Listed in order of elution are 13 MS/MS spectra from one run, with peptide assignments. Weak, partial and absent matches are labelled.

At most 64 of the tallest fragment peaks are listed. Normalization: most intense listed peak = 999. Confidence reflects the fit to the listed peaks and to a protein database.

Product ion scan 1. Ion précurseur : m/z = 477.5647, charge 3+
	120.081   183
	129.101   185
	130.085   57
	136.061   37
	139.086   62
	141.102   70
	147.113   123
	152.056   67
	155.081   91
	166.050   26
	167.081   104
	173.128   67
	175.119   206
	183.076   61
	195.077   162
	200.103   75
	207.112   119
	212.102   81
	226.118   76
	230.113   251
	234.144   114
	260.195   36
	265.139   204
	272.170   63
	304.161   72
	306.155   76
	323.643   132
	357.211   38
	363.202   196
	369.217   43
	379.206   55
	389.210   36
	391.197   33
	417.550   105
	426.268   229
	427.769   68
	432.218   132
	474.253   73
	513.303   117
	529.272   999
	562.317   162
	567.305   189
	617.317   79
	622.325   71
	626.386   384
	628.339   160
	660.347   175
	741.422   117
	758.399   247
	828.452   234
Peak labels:
y1 175.12
b2-NH3 183.08
b2 200.10
y4(2+) 265.14
y2 304.16
y3 432.22
y8-H2O(2+) 474.25
y4 529.27
y10-H3PO4(2+) 567.31
y5 628.34
y6 741.42
y7 828.45
ID: AQS(ph)VHSLVPQER, probability 75%; or AQSVHS(ph)LVPQER, probability 25%
Positional isomers that this scan does not fully resolve.
Taxon: Homo sapiens
Observed mass: 1429.672 Da

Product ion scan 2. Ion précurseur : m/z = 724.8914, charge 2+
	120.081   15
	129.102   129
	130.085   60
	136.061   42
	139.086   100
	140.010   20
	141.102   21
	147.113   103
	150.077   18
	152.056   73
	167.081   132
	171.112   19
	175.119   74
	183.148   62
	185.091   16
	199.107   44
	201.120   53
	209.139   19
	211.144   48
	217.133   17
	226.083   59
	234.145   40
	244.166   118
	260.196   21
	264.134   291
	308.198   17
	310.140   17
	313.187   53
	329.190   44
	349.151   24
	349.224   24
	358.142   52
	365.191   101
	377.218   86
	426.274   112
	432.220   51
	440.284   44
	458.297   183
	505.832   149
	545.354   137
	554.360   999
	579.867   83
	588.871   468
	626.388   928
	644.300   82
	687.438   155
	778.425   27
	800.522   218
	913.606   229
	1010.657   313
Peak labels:
y1-H2O 129.10
y1-NH3 130.09
y1 147.11
int PT-CO 171.11
int PI-CO 183.15
int PT 199.11
int PI 211.14
y2 260.20
int PPI 308.20
y4-H2O 440.28
y4 458.30
y9(2+) 505.83
y10-H2O(2+) 545.35
y10(2+) 554.36
y11-H3PO4(2+) 588.87
y6 687.44
y7 800.52
y8 913.61
y9 1010.66
ID: SSS(ph)PPILTKPTLK, probability 95%
Theoretical neutral mass: 1447.7687 Da
Explained intensity: 55%
Taxon: Homo sapiens
Observed mass: 1447.768 Da

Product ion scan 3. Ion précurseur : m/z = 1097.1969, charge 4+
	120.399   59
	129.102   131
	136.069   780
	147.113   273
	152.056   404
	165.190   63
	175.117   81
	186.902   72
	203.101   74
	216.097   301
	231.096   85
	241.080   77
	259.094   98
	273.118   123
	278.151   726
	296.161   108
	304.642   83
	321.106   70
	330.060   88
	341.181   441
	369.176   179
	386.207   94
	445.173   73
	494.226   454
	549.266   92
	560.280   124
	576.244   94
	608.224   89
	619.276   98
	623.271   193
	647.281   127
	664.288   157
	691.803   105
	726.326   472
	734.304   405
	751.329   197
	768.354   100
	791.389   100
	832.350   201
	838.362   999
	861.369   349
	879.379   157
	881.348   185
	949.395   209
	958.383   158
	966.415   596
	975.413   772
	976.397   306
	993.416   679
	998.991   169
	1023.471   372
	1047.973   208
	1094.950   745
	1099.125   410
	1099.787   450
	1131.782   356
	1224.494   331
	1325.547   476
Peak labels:
y1-H2O 129.10
y1 147.11
int TE-CO 203.10
b2 216.10
int TE 231.10
int EE-H2O 241.08
int EE 259.09
b3 273.12
y2 278.15
int PPT 296.16
b4-NH3 369.18
b4 386.21
y4 494.23
b5 549.27
y5 623.27
b6 664.29
b7-NH3 734.30
b7 751.33
y7 838.36
b8-H2O 861.37
b8 879.38
y8-NH3 949.40
y8 966.42
b9-H2O 975.41
b9-NH3 976.40
b9 993.42
y29(3+) 1131.78
y10 1224.49
y11 1325.55
ID: QSGLYDSQNPPTVNNC(cam)AQDRES(ph)PDGSYTEEQSQESEMK, probability 70%; or QSGLYDSQNPPTVNNC(cam)AQDRESPDGS(ph)YTEEQSQESEMK, probability 10%; or QSGLYDSQNPPT(ph)VNNC(cam)AQDRESPDGSYTEEQSQESEMK, probability 5%
Positional isomers that this scan does not fully resolve.
Taxon: Homo sapiens
Observed mass: 4384.758 Da

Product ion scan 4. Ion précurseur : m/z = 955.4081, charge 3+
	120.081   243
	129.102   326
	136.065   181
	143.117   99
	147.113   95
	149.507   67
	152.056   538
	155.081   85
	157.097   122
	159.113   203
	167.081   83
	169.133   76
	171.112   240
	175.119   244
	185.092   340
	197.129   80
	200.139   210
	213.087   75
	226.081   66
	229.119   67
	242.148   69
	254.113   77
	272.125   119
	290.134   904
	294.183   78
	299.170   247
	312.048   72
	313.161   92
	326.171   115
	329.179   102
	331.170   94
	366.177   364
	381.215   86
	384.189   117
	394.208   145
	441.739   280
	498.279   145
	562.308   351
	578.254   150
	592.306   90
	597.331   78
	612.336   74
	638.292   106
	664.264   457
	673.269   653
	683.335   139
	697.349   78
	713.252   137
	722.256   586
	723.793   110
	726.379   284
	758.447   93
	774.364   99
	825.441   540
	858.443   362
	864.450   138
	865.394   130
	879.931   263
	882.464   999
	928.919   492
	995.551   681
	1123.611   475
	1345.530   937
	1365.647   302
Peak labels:
int VG-CO 129.10
int GI-CO 143.12
int VG 157.10
int PV-CO 169.13
int GI 171.11
y1 175.12
int PV 197.13
b2 200.14
int VE 229.12
int IQ 242.15
b6(2+) 299.17
int PVE 326.17
int QVT 329.18
y3-H3PO4 331.17
b4-NH3 384.19
b9(2+) 441.74
b10(2+) 498.28
b11(2+) 562.31
b6 597.33
y12-H3PO4(2+) 722.26
b7 726.38
b8 825.44
b9-H2O 864.45
b9 882.46
b10 995.55
b11 1123.61
b24(2+) 1345.53
ID: KASNPVEVGIQVTPEDDDC(cam)LS(ph)TSS(ph)R, probability 30%; or KASNPVEVGIQVTPEDDDC(cam)LS(ph)TS(ph)SR, probability 25%; or KASNPVEVGIQVTPEDDDC(cam)LS(ph)T(ph)SSR, probability 15%; or KASNPVEVGIQVTPEDDDC(cam)LST(ph)SS(ph)R, probability 10%
Positional isomers that this scan does not fully resolve.
Observed mass: 2863.202 Da

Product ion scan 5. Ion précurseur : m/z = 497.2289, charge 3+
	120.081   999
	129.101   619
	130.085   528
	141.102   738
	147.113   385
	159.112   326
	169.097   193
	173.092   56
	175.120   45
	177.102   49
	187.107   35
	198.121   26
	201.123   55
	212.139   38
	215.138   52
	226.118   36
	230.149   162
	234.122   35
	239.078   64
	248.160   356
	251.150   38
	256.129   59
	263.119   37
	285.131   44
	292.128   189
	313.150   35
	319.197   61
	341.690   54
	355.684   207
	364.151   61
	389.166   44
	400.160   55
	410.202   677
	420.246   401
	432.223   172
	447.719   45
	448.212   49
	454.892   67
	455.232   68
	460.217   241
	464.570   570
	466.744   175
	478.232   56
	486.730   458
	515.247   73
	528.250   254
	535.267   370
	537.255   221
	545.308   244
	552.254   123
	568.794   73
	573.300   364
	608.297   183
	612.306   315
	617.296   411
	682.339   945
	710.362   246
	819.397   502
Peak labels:
imm F 120.08
y1-H2O 129.10
y1-NH3 130.09
y1 147.11
int VS-CO 159.11
b2-H3PO4 169.10
int TA 173.09
int VS 187.11
y2-H2O 230.15
a2 239.08
y2 248.16
int LH 251.15
b3-H3PO4 256.13
int SGF 292.13
b4-H3PO4 313.15
y3 319.20
b7-H3PO4(2+) 355.68
int FDT 364.15
int DTAT 389.17
int HFD 400.16
y7(2+) 410.20
y4 420.25
b5-H3PO4 460.22
precursor-H3PO4(3+) 464.57
y8(2+) 466.74
b9-H3PO4(2+) 486.73
y5 535.27
b10-H3PO4(2+) 537.26
y10(2+) 568.79
b6-H3PO4 573.30
y11(2+) 612.31
y6 682.34
b7-H3PO4 710.36
y7 819.40
ID: S(ph)VSGFLHFDTATK, probability 99%
Theoretical neutral mass: 1488.6650 Da
Explained intensity: 77%
Taxon: Homo sapiens
Observed mass: 1488.665 Da

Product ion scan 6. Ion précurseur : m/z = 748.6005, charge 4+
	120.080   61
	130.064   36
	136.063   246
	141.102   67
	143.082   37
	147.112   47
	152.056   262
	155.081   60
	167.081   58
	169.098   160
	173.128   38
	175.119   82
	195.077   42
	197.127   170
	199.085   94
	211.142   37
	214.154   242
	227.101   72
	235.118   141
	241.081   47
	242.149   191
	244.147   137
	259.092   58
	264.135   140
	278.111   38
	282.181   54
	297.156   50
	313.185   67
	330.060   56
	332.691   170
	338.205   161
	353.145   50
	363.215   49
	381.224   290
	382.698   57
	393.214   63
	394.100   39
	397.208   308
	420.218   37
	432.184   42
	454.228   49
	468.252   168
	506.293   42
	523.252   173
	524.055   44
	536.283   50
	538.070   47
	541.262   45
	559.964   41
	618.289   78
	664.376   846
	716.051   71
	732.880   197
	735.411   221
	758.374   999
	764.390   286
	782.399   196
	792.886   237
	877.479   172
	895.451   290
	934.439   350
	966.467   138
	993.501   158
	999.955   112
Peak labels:
int PA-CO 141.10
y1 147.11
int GP 155.08
int PA 169.10
int PV 197.13
int LP 211.14
a2 214.15
int PE 227.10
int PH 235.12
int EE-H2O 241.08
b2 242.15
int EE 259.09
int LPA 282.18
int PAQ 297.16
y6(2+) 332.69
y3-H2O 363.22
y3 381.22
b4-NH3 393.21
int PES(ph) 394.10
int PALD 397.21
int PALDG 454.23
y4 468.25
b5-NH3 506.29
int PPAQE 523.25
int PALDGS 541.26
y6 664.38
y7 735.41
y14(2+) 758.37
b8-H2O 764.39
b8 782.40
y15-H3PO4(2+) 792.89
b9-H2O 877.48
y18-H3PO4(2+) 934.44
y9 993.50
y19-H3PO4(2+) 999.96
ID: QLPALDGSLMGPES(ph)PPAQEEEAPVSPHK, probability 90%
Theoretical neutral mass: 2990.3733 Da
Explained intensity: 70%
Taxon: Homo sapiens
Observed mass: 2990.373 Da

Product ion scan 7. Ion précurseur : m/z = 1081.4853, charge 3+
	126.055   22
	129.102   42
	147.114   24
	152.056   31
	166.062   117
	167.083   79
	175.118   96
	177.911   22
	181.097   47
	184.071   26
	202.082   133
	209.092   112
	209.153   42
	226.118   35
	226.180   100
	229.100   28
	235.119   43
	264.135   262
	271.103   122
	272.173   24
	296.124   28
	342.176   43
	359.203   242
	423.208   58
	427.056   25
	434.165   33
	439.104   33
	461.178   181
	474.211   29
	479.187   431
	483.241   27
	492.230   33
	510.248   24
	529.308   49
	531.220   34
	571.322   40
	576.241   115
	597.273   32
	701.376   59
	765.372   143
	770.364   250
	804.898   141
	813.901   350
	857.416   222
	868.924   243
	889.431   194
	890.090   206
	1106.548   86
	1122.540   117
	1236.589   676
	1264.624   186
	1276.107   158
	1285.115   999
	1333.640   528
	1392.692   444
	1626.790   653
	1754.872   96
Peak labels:
y1 175.12
a2 181.10
int SN-H2O 184.07
int SN 202.08
b2 209.09
int QP 226.12
int PM 229.10
int PH 235.12
b3 296.12
y3-NH3 342.18
y3 359.20
b5-H3PO4 479.19
y5 529.31
b6-H3PO4 576.24
y15(2+) 765.37
y16-H2O(2+) 804.90
y16(2+) 813.90
y17-H2O(2+) 868.92
y10 1106.55
y22(2+) 1122.54
y24(2+) 1236.59
y12 1264.62
y25-H2O(2+) 1276.11
y25(2+) 1285.12
y26(2+) 1333.64
y14 1392.69
y16 1626.79
ID: (pyro)-QPSNS(ph)PPPMSSAMIQPHGAASSSQFQGLPSR, probability 95%
Theoretical neutral mass: 3241.4322 Da
Explained intensity: 71%
Taxon: Homo sapiens
Observed mass: 3241.434 Da

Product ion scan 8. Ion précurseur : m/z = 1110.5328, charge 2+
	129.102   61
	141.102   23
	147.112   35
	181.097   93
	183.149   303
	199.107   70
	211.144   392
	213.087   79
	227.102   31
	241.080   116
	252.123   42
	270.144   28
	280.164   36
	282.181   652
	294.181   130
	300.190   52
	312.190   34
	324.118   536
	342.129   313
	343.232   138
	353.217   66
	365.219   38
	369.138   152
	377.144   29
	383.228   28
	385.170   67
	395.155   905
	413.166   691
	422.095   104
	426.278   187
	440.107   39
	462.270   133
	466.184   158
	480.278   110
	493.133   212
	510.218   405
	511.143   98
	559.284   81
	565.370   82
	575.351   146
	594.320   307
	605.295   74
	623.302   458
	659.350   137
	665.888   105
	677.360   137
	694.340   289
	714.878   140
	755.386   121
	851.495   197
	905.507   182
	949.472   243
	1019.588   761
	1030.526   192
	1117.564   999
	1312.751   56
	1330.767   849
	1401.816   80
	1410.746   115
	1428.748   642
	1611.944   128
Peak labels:
y1-H2O 129.10
y1 147.11
int PT-H2O 181.10
int PL-CO 183.15
int PT 199.11
int PL 211.14
b2-H3PO4 241.08
int TAP 270.14
int APL 282.18
int PTI-H2O 294.18
int PTI 312.19
b3-H3PO4 342.13
y3 343.23
int APLA 353.22
int TAPL 383.23
b4-H3PO4 413.17
b3-H2O 422.10
b3 440.11
int PLAPT 480.28
b4-H2O 493.13
b5-H3PO4 510.22
b4 511.14
y10(2+) 559.28
int PAPAEK 594.32
b6-H3PO4 623.30
y13-H3PO4(2+) 665.89
b7-H3PO4 694.34
y13(2+) 714.88
y8-H3PO4 851.50
y8 949.47
y10-H3PO4 1019.59
y10 1117.56
y13-H3PO4 1330.77
y14-H3PO4 1401.82
y13-H2O 1410.75
y13 1428.75
y16-H3PO4 1611.94
ID: (ac)-S(ph)ETAPLAPTIPAPAEKT(ph)PVK, probability 98%
Theoretical neutral mass: 2219.0528 Da
Explained intensity: 73%
Taxon: Homo sapiens
Observed mass: 2219.051 Da

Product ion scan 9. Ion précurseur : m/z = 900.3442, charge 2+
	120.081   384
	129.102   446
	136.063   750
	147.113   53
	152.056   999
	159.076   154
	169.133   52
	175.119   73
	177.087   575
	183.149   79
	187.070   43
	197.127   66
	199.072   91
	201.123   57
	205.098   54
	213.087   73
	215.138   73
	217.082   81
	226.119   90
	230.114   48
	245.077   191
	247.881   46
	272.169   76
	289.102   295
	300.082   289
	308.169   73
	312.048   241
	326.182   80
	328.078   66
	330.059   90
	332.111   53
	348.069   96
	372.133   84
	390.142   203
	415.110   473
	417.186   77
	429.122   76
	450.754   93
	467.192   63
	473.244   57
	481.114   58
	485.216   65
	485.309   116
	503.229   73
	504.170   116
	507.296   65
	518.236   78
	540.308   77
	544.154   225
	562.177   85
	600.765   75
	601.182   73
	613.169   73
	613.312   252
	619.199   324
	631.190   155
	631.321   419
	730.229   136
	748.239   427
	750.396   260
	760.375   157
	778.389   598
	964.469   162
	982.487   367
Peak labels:
imm F 120.08
y2-H2O 159.08
y2 177.09
int C(cam)QT-H2O 372.13
int C(cam)QT 390.14
b3 417.19
int FGFD 467.19
int C(cam)QTL 503.23
b4 518.24
b5-H2O 613.31
b5 631.32
a6 750.40
b6-H2O 760.38
b6 778.39
b8-H2O 964.47
b8 982.49
ID: KC(cam)QTLFGFDS(ph)DDESA, probability 90%
Theoretical neutral mass: 1798.6757 Da
Explained intensity: 34%
Taxon: Homo sapiens
Observed mass: 1798.674 Da

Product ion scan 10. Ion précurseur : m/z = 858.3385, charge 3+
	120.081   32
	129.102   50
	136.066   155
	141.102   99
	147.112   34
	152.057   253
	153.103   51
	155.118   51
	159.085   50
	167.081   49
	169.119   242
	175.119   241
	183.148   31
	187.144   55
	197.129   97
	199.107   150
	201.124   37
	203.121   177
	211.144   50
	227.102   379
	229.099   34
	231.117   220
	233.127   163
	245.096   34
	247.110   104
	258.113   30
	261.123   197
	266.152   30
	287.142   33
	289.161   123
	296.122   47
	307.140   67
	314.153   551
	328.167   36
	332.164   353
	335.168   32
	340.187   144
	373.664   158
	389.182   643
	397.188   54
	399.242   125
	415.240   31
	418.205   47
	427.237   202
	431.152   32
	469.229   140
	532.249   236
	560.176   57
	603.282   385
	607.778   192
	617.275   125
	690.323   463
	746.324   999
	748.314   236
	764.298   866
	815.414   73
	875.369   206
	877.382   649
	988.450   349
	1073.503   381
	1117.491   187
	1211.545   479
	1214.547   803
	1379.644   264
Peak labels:
y1 175.12
y2 289.16
int PEI 340.19
y6(2+) 373.66
y3 418.21
int WED 431.15
int PEIE 469.23
b5-H3PO4 560.18
y10(2+) 607.78
y6 746.32
y7 875.37
y8 988.45
y9 1117.49
y10 1214.55
ID: C(cam)SDS(ph)QSWEDIAPEIEPC(cam)AENR, probability 35%; or C(cam)S(ph)DSQSWEDIAPEIEPC(cam)AENR, probability 35%; or C(cam)SDSQS(ph)WEDIAPEIEPC(cam)AENR, probability 20%
Positional isomers that this scan does not fully resolve.
Taxon: Homo sapiens
Observed mass: 2571.994 Da

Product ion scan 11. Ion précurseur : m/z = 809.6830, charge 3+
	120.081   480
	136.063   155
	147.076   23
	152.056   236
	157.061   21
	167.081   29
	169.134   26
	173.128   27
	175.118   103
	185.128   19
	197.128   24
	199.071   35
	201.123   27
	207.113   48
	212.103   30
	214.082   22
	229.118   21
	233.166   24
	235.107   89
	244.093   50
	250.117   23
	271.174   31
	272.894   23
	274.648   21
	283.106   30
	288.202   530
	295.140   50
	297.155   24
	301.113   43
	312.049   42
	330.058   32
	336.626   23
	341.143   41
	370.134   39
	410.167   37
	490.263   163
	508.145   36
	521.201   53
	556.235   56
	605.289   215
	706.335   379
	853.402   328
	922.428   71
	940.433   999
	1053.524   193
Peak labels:
imm F 120.08
a2 147.08
b2-H2O 157.06
int LS-CO 173.13
y1 175.12
int LS 201.12
int SF-CO 207.11
int DL 229.12
int SF 235.11
b3-H2O 244.09
y2-NH3 271.17
y2 288.20
b4-H2O 301.11
int PQD 341.14
y4 490.26
int S(ph)PQD 508.15
y5 605.29
y6 706.34
y7 853.40
y8-H2O 922.43
y8 940.43
y9 1053.52
ID: SSSGSSVQS(ph)PQDFLSFTDSDLR, probability 45%; or SS(ph)SGSSVQSPQDFLSFTDSDLR, probability 15%; or SSSGSS(ph)VQSPQDFLSFTDSDLR, probability 10%; or S(ph)SSGSSVQSPQDFLSFTDSDLR, probability 10%
Positional isomers that this scan does not fully resolve.
Observed mass: 2426.027 Da

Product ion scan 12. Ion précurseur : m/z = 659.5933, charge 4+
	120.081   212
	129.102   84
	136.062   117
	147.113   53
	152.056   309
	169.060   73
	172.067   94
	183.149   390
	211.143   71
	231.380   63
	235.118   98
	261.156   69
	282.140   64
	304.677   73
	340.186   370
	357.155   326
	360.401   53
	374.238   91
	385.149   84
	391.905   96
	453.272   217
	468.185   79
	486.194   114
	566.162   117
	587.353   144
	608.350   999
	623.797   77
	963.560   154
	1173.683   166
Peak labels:
imm F 120.08
y1-H2O 129.10
y1 147.11
b2 169.06
int IP-CO 183.15
int IP 211.14
int PH 235.12
y2 261.16
y5(2+) 304.68
int PIE 340.19
y3 374.24
b4-H3PO4 385.15
y10(3+) 391.91
int IPIE 453.27
b5-H3PO4 486.19
b5-H2O 566.16
y10(2+) 587.35
y5 608.35
y8 963.56
y10 1173.68
ID: (pyro)-QGS(ph)FTIEKPSPNIPIELIPHINK, probability 45%; or (pyro)-QGSFTIEKPS(ph)PNIPIELIPHINK, probability 35%; or (pyro)-QGSFT(ph)IEKPSPNIPIELIPHINK, probability 5%
Positional isomers that this scan does not fully resolve.
Taxon: Homo sapiens
Observed mass: 2634.344 Da

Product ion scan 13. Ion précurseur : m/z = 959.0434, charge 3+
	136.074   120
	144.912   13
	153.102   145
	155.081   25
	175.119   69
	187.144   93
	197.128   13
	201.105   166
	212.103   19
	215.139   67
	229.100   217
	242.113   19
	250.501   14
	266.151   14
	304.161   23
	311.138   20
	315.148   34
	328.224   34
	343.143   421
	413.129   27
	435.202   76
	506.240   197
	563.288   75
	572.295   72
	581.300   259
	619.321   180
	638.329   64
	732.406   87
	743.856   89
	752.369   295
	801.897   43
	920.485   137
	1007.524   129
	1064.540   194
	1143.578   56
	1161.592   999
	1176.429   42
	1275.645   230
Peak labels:
imm Y 136.07
int PG 155.08
y1 175.12
int TL-CO 187.14
int VP 197.13
int PM-CO 201.11
int NP 212.10
int TL 215.14
int PM 229.10
int PGS 242.11
y2 304.16
int TLL 328.22
int PMN 343.14
y3 435.20
y4 506.24
y11-H2O(2+) 572.30
y11(2+) 581.30
y5 619.32
y6 732.41
y14-NH3(2+) 743.86
y14(2+) 752.37
y15(2+) 801.90
y8 920.49
y9 1007.52
y10 1064.54
y11-H2O 1143.58
y11 1161.59
y12 1275.65
ID: SDS(ph)TNS(ph)EDNYVPMNPGSSTLLAMER, probability 25%; or S(ph)DSTNS(ph)EDNYVPMNPGSSTLLAMER, probability 10%; or SDST(ph)NS(ph)EDNYVPMNPGSSTLLAMER, probability 10%; or SDS(ph)T(ph)NSEDNYVPMNPGSSTLLAMER, probability 10%
Positional isomers that this scan does not fully resolve.
Observed mass: 2874.108 Da

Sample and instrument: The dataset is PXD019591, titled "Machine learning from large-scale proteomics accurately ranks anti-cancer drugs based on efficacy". The sample was sourced from Homo sapiens. Recorded for this sample: material: cancer cell line. Digest: trypsin. Which instrument? Q Exactive Plus.